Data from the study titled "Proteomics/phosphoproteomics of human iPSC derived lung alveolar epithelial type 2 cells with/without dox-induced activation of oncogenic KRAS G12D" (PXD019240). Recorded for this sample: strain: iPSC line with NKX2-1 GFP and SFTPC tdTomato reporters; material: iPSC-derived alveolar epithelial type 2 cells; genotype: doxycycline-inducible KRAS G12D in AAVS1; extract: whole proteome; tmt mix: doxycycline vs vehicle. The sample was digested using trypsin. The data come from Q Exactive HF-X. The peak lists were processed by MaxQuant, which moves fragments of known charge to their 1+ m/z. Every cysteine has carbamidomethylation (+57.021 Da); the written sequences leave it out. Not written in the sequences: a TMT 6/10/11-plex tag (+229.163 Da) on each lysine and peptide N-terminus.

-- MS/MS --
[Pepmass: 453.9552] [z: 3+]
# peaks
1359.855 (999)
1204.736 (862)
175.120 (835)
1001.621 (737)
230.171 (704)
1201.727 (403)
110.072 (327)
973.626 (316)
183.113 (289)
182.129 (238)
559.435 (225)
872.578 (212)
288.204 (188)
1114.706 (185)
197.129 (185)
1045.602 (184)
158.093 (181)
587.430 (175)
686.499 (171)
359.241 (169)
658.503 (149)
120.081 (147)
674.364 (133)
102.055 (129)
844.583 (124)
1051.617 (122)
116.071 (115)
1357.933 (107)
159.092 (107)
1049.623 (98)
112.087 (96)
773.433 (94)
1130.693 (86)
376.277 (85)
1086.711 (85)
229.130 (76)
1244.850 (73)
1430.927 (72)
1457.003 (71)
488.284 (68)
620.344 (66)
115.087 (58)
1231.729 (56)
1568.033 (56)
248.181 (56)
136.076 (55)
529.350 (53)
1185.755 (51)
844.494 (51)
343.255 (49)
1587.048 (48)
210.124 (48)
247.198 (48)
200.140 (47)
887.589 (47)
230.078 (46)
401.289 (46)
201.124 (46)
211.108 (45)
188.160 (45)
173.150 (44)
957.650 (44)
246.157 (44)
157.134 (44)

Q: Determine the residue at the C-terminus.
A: The residue is arginine (R).

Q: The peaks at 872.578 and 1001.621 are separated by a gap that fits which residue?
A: The interval measures 129.043 and matches glutamate (E), residue mass 129.043.

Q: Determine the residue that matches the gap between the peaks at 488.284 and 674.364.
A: The spacing comes out at 186.080. That corresponds to tryptophan (W), residue mass 186.079.

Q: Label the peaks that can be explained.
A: 175.120 y1 +R; 246.157 y2 +A; 359.241 y3 +L; 488.284 y4 +E; 674.364 y5 +W; 773.433 y6 +V; 587.430 b1 +K; 686.499 b2 +V; 872.578 b3 +W; 1001.621 b4 +E; 1114.706 b5 +L; 158.093 y1-NH3; 229.130 y2-NH3; 559.435 a1; 658.503 a2; 844.583 a3; 973.626 a4; 1086.711 a5; 1359.855 precursor; 102.055 E immonium; 112.087 R-NH3 immonium; 159.092 W immonium; 230.171 intact tag

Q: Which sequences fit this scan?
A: KVWELAR
Probability: 0.99
Other contenders: none in contention

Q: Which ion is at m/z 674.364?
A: The ion y5 gives the peak at m/z 674.364; it corresponds to the last 5 residues (WELAR), charge 1+.

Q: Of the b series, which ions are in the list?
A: b1, b2, b3, b4 and b5.

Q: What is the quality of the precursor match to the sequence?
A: m/z calculated: 453.9553. Resulting error: -0.2 ppm.

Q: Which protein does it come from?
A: NAD-dependent protein deacylase sirtuin-6 (SIRT6, Q8N6T7), residues 33 to 39.